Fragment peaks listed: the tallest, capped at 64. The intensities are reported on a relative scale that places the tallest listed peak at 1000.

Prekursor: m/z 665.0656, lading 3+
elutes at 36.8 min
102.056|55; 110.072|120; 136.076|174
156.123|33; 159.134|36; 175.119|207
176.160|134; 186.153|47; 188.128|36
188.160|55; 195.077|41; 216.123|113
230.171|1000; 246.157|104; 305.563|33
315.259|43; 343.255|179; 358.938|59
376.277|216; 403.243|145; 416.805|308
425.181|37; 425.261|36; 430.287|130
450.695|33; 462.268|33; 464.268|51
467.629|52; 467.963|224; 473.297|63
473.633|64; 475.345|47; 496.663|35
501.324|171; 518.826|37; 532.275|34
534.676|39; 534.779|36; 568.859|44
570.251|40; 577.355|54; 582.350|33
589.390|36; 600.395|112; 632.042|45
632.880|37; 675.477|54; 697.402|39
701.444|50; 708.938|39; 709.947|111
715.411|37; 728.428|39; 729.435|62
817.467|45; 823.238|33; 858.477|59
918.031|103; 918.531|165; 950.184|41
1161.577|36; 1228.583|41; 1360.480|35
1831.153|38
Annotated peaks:
475.35: y2
416.81: y3++
632.88: y7++
697.40: y8++
343.26: b1
430.29: b2
501.32: b3
600.40: b4
729.44: b5
858.48: b6
1161.58: b9
315.26: a1
701.44: a5
102.06: imm(E)
230.17: intact tag
Peptide call: [+229.1629]-LSAVEESTDK[+229.1629]K[+229.1629]V
Estimated confidence: almost certain
Other possibilities: -
Modified residues: a TMT 6/10/11-plex tag on the N-terminus, a TMT 6/10/11-plex tag on K10 and a TMT 6/10/11-plex tag on K11 | Monoisotopic mass: 1992.1712 Da | Precursor mass error: +1.9 ppm | Share of listed intensity explained: 41% | Backbone bonds with an ion: 8 of 11 | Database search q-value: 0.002 | Protein's organism: Mus musculus

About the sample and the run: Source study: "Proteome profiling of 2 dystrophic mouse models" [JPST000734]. The analysed material came from Mus musculus. Sample details: strain: C57BL/6 background; material: tibialis anterior muscle; health: mixed: healthy and Duchenne muscular dystrophy models; time: 80 weeks of age; multiplexed genotypes: wild type, mdx, mdx52 (3 mice each); fraction: IEF fraction 64. Peptides were produced with trypsin as the protease. Measured on Q Exactive (HCD).